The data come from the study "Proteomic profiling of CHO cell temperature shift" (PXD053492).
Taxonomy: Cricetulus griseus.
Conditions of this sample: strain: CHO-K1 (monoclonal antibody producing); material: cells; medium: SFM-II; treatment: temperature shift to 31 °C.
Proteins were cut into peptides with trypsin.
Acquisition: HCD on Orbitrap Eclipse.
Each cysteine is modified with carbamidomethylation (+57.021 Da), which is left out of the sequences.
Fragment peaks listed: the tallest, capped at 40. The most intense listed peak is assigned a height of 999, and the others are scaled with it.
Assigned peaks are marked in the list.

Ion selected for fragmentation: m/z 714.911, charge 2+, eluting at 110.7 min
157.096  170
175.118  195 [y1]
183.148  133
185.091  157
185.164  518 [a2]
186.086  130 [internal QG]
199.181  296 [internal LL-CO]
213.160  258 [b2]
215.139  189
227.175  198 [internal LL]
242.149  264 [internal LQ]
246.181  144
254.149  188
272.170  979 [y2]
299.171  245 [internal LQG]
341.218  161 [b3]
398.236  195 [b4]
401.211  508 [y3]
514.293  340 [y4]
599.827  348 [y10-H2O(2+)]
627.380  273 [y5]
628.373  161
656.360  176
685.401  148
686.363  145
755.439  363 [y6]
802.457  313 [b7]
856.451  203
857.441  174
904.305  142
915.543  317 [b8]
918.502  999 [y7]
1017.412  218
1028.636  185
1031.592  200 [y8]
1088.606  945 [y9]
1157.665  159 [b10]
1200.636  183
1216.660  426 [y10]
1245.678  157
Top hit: VLQGLYQLLEPR (very high)
PTMs: none
Molecular formula: C66H109N17O18
Calculated mass: 1427.8136 Da
Explained intensity: 75%
Bonds covered: 10 of 11
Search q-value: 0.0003
Observed mass: 1427.807 Da
Cleavage: one end was not made by the enzyme